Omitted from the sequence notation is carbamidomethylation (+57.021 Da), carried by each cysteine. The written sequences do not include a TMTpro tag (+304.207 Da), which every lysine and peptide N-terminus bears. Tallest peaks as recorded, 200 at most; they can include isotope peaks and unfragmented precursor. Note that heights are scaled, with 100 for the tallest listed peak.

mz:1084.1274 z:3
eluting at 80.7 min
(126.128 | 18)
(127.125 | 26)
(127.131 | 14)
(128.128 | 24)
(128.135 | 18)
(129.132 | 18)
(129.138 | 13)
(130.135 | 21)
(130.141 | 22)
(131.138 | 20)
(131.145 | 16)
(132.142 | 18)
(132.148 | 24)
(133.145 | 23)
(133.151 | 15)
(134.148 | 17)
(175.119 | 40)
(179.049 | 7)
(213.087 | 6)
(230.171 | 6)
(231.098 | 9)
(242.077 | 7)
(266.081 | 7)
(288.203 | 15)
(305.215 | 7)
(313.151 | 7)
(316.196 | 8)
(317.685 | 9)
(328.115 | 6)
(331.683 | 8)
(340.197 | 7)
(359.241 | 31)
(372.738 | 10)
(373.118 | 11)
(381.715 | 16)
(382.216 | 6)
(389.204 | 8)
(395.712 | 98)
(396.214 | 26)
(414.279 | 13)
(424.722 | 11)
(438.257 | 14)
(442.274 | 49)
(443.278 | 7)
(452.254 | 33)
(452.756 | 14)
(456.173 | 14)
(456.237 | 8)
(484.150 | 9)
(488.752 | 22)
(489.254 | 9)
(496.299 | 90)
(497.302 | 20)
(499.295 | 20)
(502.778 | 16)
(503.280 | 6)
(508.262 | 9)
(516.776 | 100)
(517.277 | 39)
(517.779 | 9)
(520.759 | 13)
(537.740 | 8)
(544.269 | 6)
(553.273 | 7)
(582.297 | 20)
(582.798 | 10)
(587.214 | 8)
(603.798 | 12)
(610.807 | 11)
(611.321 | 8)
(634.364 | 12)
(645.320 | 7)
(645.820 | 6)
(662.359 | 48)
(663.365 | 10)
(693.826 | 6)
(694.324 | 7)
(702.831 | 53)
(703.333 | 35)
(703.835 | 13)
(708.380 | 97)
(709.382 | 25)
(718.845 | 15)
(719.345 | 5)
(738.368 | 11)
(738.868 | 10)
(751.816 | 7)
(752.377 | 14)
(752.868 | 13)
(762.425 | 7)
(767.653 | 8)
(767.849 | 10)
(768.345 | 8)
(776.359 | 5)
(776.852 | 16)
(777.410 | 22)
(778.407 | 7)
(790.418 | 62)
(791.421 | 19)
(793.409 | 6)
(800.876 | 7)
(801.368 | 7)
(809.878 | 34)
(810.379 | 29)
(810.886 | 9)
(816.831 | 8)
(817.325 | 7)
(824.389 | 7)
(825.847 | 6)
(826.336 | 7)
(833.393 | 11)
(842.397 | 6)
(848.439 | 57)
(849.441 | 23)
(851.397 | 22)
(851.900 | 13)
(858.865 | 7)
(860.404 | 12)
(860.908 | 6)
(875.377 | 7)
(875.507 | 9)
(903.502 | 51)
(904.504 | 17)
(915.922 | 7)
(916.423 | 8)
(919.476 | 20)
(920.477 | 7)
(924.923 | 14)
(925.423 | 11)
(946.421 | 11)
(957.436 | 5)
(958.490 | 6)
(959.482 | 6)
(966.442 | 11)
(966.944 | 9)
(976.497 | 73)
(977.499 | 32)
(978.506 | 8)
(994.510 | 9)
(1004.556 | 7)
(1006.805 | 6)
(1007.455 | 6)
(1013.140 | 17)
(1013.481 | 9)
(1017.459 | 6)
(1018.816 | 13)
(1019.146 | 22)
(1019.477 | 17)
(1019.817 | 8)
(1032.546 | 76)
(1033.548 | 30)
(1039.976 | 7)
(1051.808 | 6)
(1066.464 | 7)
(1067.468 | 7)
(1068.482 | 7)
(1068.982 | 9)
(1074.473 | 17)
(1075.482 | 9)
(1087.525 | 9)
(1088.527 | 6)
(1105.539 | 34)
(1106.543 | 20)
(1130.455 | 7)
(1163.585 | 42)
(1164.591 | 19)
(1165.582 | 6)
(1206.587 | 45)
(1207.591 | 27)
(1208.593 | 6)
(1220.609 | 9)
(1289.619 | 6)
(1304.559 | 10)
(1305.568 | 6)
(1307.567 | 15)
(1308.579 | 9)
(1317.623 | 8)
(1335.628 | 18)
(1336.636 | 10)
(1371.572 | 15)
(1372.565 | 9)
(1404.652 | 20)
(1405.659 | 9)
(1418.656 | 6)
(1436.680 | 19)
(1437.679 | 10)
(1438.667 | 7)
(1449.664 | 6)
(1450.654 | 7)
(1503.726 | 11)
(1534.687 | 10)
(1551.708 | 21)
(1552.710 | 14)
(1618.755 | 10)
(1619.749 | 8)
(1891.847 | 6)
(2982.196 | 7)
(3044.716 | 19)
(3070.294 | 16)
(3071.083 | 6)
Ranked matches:
  HGYQLEMGS(ph)DVDTETEGAAS(ph)PDHALR, probability 0.99
Chemical formula: C123[13C]7H203N35[15N]2O54P2S; Share of listed intensity explained: 76%; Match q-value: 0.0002
Peak assignments: 126.128 [reporter], 127.125 [reporter], 127.131 [reporter], 128.128 [reporter], 128.135 [reporter], 129.132 [reporter], 129.138 [reporter], 130.135 [reporter], 130.141 [reporter], 131.138 [reporter], 131.145 [reporter], 132.142 [reporter], 132.148 [reporter], 133.145 [reporter], 133.151 [reporter], 134.148 [reporter], 175.119 [y1], 213.087 [internal-PD], 231.098 [internal-TE], 288.203 [y2], 305.215 [cleaved tag], 331.683 [b3²⁺], 359.241 [y3], 389.204 [y7-H3PO4²⁺], 395.712 [b4²⁺], 396.214 [b4²⁺+i], 414.279 [a1], 424.722 [y8-H3PO4²⁺], 442.274 [b1], 443.278 [b1+i], 452.254 [b5²⁺], 452.756 [b5²⁺+i], 488.752 [y10-H3PO4²⁺], 489.254 [y10-H3PO4²⁺+i], 496.299 [y4], 497.302 [y4+i], 499.295 [b2], 508.262 [b6-NH3²⁺], 516.776 [b6²⁺], 517.277 [b6²⁺+i], 517.779 [b6²⁺+2i], 537.740 [y10²⁺], 553.273 [y11-H3PO4²⁺], 582.297 [b7²⁺], 582.798 [b7²⁺+i], 603.798 [y12-H3PO4²⁺], 610.807 [b8²⁺], 611.321 [y5], 634.364 [a3], 645.320 [b9-H3PO4²⁺], 645.820 [b9-H3PO4²⁺+i], 662.359 [b3], 663.365 [b3+i], 702.831 [b10-H3PO4²⁺], 703.333 [b10-H3PO4²⁺+i], 703.835 [b10-H3PO4²⁺+2i], 708.380 [y6], 709.382 [y6+i], 718.845 [y14-H3PO4²⁺], 719.345 [y14-H3PO4²⁺+i], 751.816 [b10²⁺], 762.425 [a4], 776.359 [y15-H3PO4²⁺], 790.418 [b4], 791.421 [b4+i], 809.878 [b12-H3PO4²⁺], 810.379 [b12-H3PO4²⁺+i], 810.886 [b12-H3PO4²⁺+2i], 816.831 [y15-NH3²⁺], 848.439 [y8-H3PO4], 849.441 [y8-H3PO4+i], 858.865 [b12²⁺], 860.404 [b13-H3PO4²⁺], 860.908 [b13-H3PO4²⁺+i], 875.377 [y7], 875.507 [a5], 903.502 [b5], 904.504 [b5+i], 919.476 [y9-H3PO4], 920.477 [y9-H3PO4+i], 924.923 [b14-H3PO4²⁺], 925.423 [b14-H3PO4²⁺+i], 946.421 [y8], 976.497 [y10-H3PO4], 977.499 [y10-H3PO4+i], 978.506 [y10-H3PO4+2i], 1004.556 [a6], 1017.459 [y9], 1032.546 [b6], 1033.548 [b6+i], 1039.976 [b16-H3PO4²⁺], 1068.482 [b17-H3PO4²⁺], 1068.982 [b17-H3PO4²⁺+i], 1074.473 [y10], 1075.482 [y10+i], 1105.539 [y11-H3PO4], 1106.543 [y11-H3PO4+i], 1163.585 [b7], 1164.591 [b7+i], 1206.587 [y12-H3PO4], 1207.591 [y12-H3PO4+i], 1208.593 [y12-H3PO4+2i], 1220.609 [b8], 1289.619 [b9-H3PO4], 1304.559 [y12], 1305.568 [y12+i], 1335.628 [y13-H3PO4], 1336.636 [y13-H3PO4+i], 1404.652 [b10-H3PO4], 1405.659 [b10-H3PO4+i], 1436.680 [y14-H3PO4], 1437.679 [y14-H3PO4+i], 1503.726 [b11-H3PO4], 1551.708 [y15-H3PO4], 1552.710 [y15-H3PO4+i], 1618.755 [b12-H3PO4], 1619.749 [b12-H3PO4+i]

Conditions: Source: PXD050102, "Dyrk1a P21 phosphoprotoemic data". Sample source (organism): Mus musculus. Conditions of this sample: material: whole brain; time: postnatal day 21; extract: phosphopeptide immunoaffinity enrichment. Digestion of the proteins employed trypsin. Mass spectrometer: Orbitrap Fusion. Fragmentation method: HCD.